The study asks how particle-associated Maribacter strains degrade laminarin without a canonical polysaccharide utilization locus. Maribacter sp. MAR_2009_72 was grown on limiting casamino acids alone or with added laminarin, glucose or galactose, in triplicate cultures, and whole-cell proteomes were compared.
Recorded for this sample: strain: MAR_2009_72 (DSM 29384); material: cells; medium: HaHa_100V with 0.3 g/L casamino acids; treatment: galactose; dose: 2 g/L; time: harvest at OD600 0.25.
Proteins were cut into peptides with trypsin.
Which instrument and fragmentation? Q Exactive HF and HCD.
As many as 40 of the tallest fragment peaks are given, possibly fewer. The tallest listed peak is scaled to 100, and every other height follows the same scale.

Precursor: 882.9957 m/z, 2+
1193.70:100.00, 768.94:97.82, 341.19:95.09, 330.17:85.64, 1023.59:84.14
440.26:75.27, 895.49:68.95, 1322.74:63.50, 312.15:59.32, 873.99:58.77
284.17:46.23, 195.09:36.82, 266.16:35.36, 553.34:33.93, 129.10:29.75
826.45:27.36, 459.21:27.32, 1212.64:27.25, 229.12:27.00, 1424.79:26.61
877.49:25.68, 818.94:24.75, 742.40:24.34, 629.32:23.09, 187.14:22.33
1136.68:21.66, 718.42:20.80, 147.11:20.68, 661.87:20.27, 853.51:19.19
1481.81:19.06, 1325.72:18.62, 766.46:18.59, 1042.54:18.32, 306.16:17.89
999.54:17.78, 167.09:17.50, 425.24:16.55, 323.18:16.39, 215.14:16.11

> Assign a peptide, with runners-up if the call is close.
1) IDTLEGLKENVIVGHK (high, 99%)

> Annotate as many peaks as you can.
129.10 y1-H2O, 147.11 y1, 167.09 int GH-CO, 187.14 int TL-CO, 195.09 int GH, 215.14 int TL, 229.12 b2, 266.16 y2-H2O, 284.17 y2, 312.15 b3-H2O, 323.18 y3-H2O, 330.17 b3, 341.19 y3, 425.24 b4-H2O, 440.26 y4, 459.21 int DTLE, 553.34 y5, 629.32 b6, 661.87 y12++, 718.42 y13++, 742.40 b7, 766.46 y7, 768.94 y14++, 826.45 y15++, 873.99 precursor-H2O++, 877.49 y8-H2O, 895.49 y8, 999.54 b9, 1023.59 y9, 1136.68 y10, 1193.70 y11, 1212.64 b11, 1322.74 y12, 1325.72 b12, 1424.79 b13, 1481.81 b14

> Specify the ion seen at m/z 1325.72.
m/z 1325.72 is assigned as b12, that is, the first 12 residues (IDTLEGLKENVI), charge 1+.

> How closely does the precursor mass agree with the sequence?
Calculated m/z 882.9964 implies an error of -0.7 ppm.